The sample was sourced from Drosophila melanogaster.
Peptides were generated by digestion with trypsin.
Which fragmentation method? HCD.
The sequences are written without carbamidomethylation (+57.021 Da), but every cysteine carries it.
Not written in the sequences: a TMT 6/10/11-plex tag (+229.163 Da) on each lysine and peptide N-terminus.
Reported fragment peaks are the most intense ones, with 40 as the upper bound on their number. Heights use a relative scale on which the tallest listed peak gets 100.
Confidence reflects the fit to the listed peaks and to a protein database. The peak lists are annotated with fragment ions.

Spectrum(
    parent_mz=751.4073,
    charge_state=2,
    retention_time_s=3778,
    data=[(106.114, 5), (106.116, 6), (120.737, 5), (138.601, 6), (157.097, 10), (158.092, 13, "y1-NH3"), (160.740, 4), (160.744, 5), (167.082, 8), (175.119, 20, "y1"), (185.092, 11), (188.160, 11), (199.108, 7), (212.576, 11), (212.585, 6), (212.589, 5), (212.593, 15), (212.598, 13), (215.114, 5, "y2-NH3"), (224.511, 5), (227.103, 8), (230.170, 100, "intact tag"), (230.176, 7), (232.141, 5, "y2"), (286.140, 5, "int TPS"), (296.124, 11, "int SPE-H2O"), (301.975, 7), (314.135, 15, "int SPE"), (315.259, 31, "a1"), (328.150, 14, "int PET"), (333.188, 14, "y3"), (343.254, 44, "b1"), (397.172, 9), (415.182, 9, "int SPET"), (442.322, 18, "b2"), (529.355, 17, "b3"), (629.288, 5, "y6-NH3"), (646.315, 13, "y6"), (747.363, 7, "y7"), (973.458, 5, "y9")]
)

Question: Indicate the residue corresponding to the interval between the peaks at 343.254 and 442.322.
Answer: Spacing 99.068 -> valine (V), residue mass 99.068.

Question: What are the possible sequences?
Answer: LVSPETPSETGR
How sure: firm, 99%
Next best: none

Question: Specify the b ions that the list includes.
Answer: b1, b2 and b3.

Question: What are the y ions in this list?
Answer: y1, y2, y3, y6, y7 and y9.

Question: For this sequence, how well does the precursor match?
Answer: A theoretical m/z of 751.4066 puts the error at +0.9 ppm.

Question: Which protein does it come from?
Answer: Ubiquitin carboxyl-terminal hydrolase MINDY-3 homolog (mindy3, Q9VWN5), residues 414 to 425.